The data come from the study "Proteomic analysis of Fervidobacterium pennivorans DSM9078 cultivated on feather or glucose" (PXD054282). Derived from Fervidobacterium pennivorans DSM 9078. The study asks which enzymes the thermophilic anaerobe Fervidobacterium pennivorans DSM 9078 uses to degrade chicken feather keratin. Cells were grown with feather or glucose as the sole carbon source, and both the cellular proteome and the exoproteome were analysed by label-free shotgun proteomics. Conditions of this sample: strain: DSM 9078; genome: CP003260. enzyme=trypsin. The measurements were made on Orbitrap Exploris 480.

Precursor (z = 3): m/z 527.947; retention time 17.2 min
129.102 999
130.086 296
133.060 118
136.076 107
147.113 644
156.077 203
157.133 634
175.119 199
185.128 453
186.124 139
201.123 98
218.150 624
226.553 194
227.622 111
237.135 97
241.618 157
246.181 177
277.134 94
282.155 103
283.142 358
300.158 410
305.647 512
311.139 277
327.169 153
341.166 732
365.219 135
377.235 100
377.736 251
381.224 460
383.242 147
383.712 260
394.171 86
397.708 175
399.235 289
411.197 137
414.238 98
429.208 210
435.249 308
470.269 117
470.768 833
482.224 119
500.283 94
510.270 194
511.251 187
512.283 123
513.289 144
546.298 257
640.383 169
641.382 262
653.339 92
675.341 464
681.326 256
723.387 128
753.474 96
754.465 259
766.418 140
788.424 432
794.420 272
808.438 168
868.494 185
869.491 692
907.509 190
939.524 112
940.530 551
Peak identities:
147.113	y1 +K
546.298	y5
675.341	y6 +E
788.424	y7 +I
482.224	b4
241.618	b4 2+
277.134	b5 2+ +A
305.647	b6 2+ +G
681.326	b7 +A
341.166	b7 2+
397.708	b8 2+ +I
129.102	y1-H2O
130.086	y1-NH3
186.124	y2-H2O
Call: RMGHAGAIIEGERGK
How sure: 0.99
Modifications: none | Chemical formula: C65H112N24O20S | Calculated mass: 1580.8205 Da | Share of listed intensity explained: 31% | Bond coverage: 8 of 14 | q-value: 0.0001 | From protein: Succinyl-CoA synthetase, alpha subunit (Ferpe_0306, H9UAA4) | Protein positions: 240-254